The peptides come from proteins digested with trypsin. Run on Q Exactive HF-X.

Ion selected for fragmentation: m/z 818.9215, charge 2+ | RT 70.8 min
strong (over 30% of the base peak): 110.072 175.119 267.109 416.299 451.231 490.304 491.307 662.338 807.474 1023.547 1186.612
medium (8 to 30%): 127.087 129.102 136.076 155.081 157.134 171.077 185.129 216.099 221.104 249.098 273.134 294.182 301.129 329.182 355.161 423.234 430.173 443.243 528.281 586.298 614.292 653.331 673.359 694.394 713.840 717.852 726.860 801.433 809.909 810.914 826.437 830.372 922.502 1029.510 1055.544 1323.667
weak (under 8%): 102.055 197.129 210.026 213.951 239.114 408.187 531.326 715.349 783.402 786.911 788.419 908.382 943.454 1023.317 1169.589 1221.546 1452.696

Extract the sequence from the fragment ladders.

The precursor sits at m/z 818.9215 with charge 2+, so the neutral mass is 1635.828 Da.

With water plus a proton (19.018) as the starting point, the y ladder from the C-terminus reads:
y1 175.119: +156.101 = R
y3 416.299: +241.180 = perhaps K + L/I (order unknown)
y4 531.326: +115.027 = D
y5 694.394: +163.068 = Y
y6 807.474: +113.080 = L/I
y7 922.502: +115.028 = D
y8 1023.547: +101.045 = T
y9 1186.612: +163.065 = Y
y10 1323.667: +137.055 = H
Subtract the last y ion from the whole peptide (MH+): 313.17 = a gap, left open

b fragments, read from the N-terminus, starting with one proton (1.007):
b2 185.129: +184.122 = perhaps A + L/I (order unknown)
b4 451.231: +266.102 = perhaps E + H (order unknown)
b5 614.292: +163.061 = Y
b6 715.349: +101.057 = T
b7 830.372: +115.023 = D
b8 943.454: +113.082 = L/I
b10 1221.546: +278.092 = perhaps D + Y, or F + M, or M + M(+15.99) (order unknown)
MH+ less water exceeds the last b ion by 397.28, corresponding to a gap, left open

b 185.129 plus y 1323.667 differs from the neutral mass plus two protons by 129.05 = E

From these steps alone: <gap 184.122>EHYTDLYD<gap 241.180>R. L = Leu or Ile.

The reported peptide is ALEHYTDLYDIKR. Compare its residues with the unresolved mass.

184.122 Da is AL, whose residues add up to 184.121.
241.180 Da is IK, whose residues add up to 241.179.
The peptide's calculated mass is 1635.826 Da.

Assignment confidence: firm
Ions assigned: 102.055 imm E; 110.072 imm H; 136.076 imm Y; 157.134 a2; 175.119 y1; 185.129 b2; 239.114 int. EH-CO; 249.098 int. EH-H2O; 267.109 int. EH; 273.134 int. HY-CO; 301.129 int. HY; 416.299 y3; 423.234 a4; 430.173 int. EHY; 451.231 b4; 531.326 y4; 586.298 a5; 614.292 b5; 653.331 y10-H2O++; 662.338 y10++; 694.394 y5; 715.349 b6; 717.852 y11-H2O++; 726.860 y11++; 783.402 y12++; 807.474 y6; 809.909 parent-H2O++; 830.372 b7; 922.502 y7; 943.454 b8; 1023.547 y8; 1169.589 y9-NH3; 1186.612 y9; 1221.546 b10; 1323.667 y10